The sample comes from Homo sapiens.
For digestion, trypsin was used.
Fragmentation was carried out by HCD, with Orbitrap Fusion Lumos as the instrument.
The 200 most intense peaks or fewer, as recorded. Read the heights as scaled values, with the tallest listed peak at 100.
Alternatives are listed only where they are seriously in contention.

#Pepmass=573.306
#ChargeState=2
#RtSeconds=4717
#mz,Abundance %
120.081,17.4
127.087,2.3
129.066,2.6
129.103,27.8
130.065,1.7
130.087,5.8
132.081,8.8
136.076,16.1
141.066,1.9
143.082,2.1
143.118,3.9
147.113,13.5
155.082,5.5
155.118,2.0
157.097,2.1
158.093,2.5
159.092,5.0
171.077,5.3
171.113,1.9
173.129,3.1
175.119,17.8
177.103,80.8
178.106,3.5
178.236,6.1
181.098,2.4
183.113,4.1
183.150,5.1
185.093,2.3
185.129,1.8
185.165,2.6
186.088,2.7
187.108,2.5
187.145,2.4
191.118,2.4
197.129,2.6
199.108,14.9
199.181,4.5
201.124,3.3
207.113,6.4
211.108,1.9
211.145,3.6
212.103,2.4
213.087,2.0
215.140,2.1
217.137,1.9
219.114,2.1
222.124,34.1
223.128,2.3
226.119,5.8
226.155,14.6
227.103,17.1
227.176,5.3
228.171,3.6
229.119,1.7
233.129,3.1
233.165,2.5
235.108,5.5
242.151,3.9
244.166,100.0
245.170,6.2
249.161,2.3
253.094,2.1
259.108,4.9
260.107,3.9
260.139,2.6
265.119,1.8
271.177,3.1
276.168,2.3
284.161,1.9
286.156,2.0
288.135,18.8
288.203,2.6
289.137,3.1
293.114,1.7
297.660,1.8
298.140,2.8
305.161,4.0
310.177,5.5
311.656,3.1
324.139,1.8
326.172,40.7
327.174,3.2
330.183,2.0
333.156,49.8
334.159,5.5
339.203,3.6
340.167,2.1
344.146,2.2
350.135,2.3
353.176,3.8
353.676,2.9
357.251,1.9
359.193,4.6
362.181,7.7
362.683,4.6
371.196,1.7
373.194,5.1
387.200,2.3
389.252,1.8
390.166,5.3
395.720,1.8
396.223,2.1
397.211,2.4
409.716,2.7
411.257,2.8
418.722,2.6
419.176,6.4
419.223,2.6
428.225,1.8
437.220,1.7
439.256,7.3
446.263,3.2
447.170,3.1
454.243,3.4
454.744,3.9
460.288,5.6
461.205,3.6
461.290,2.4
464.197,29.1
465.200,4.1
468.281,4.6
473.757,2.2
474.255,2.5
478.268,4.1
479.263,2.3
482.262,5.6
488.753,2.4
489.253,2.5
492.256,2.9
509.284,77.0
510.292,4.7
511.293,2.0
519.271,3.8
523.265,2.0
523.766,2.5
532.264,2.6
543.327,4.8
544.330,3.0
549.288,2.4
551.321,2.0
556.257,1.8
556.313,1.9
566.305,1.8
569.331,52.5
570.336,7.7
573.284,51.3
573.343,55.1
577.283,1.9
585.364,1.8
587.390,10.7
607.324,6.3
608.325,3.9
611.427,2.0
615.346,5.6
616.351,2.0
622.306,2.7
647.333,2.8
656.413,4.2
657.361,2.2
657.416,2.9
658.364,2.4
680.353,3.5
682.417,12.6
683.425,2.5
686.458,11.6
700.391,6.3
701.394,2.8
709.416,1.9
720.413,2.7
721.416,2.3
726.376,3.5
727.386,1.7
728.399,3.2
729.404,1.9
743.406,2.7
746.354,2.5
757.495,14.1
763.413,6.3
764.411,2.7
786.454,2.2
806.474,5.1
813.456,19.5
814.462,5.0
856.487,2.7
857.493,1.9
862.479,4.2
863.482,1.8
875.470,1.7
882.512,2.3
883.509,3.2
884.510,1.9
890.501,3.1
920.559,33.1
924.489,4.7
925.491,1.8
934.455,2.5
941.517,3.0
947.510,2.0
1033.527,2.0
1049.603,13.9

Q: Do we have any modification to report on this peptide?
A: Yes. Reportable: carbamidomethylation on the N-terminus.

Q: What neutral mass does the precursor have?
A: Subtract 1.00728 from the m/z and multiply the result by 2: 1144.597 Da.

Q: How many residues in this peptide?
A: Residue count: 9.

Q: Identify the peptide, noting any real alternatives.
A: [+57.0215]-FQMIPLDPK
Probability correct: 90%

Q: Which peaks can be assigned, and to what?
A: 120.081 = Imm-F | 129.103 = y1-H2O | 130.087 = y1-NH3 | 147.113 = y1 | 177.103 = a1 | 178.106 = a1 M+1 | 226.155 = y2-H2O | 244.166 = y2 | 245.170 = y2 M+1 | 305.161 = a2 | 326.172 = internal-PLD | 327.174 = internal-PLD M+1 | 333.156 = b2 | 334.159 = b2 M+1 | 359.193 = y3 | 373.194 = internal-QMI | 439.256 = internal-IPLD | 447.170 = b3-NH3 | 464.197 = b3 | 465.200 = b3 M+1 | 549.288 = a4 | 551.321 = y5-H2O | 569.331 = y5 | 570.336 = y5 M+1 | 577.283 = b4 | 682.417 = y6 | 683.425 = y6 M+1 | 813.456 = y7 | 814.462 = y7 M+1 | 924.489 = y8-NH3 | 925.491 = y8-NH3 M+1 | 941.517 = y8